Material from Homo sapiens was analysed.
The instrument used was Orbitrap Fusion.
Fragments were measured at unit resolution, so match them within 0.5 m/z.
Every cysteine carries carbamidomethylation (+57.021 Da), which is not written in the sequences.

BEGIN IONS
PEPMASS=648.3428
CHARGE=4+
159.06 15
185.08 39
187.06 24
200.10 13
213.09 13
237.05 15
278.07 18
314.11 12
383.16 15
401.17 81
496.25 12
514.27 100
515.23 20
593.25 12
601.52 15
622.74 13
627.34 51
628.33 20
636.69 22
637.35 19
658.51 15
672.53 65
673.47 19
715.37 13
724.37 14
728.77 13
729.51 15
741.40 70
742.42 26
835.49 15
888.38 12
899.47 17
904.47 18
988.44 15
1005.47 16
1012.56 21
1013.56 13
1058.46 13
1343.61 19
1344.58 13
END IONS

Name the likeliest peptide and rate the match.
#1 VSVGIHK(+8.01)EDIDAAIETYNLLSER(+10.01) - 99%

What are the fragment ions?
159.06: a2 | 185.08: y1 | 187.06: b2 | 314.11: y2 | 383.16: y3-18 | 401.17: y3 | 496.25: y4-18 | 514.27: y4 | 515.23: y4 iso1 | 593.25: b6 | 601.52: b11(2+) | 627.34: y5 | 628.33: y5 iso1 | 636.69: b12(2+) | 672.53: b13(2+) | 724.37: y6-17 | 728.77: b14(2+) | 729.51: b7 | 741.40: y6 | 742.42: y6 iso1 | 904.47: y7 | 988.44: y8-17 | 1005.47: y8 | 1343.61: b13 | 1344.58: b13 iso1